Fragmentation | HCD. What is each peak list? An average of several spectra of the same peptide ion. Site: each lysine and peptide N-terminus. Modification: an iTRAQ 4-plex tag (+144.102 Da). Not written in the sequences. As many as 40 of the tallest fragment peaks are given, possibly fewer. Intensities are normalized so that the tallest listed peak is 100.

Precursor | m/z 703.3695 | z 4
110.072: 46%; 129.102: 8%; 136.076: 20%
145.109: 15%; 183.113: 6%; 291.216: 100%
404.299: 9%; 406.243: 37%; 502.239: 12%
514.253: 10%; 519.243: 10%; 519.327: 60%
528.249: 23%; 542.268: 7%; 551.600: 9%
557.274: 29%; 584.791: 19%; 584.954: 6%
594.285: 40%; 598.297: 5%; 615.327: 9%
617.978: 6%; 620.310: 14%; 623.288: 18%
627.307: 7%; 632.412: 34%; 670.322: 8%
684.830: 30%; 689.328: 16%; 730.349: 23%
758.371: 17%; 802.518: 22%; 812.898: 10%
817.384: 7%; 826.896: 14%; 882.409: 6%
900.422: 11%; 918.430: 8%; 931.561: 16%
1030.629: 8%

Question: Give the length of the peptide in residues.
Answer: Residue count: 22.

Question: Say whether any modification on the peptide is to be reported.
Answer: Negative.

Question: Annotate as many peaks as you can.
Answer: 110.072: immonium H; 145.109: cleaved tag; 291.216: y1; 406.243: y2; 502.239: b3; 519.243: b8-H2O++; 519.327: y3; 528.249: b8++; 551.600: b13+++; 584.791: b9++; 594.285: b14+++; 598.297: b4-NH3; 615.327: b4; 620.310: b10++; 627.307: b15+++; 632.412: y4; 670.322: b16+++; 684.830: b11++; 689.328: b17+++; 730.349: b5; 758.371: b12++; 802.518: y6; 817.384: b6; 826.896: b13++; 882.409: b14-NH3++; 900.422: b7-H2O; 918.430: b7; 931.561: y7; 1030.629: y8

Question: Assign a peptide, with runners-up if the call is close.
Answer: NENLDSTHLAEFHQVEGLIIDK (firm)

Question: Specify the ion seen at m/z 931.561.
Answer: Ion y7 is the peak at m/z 931.561: the last 7 residues (EGLIIDK), charge 1+.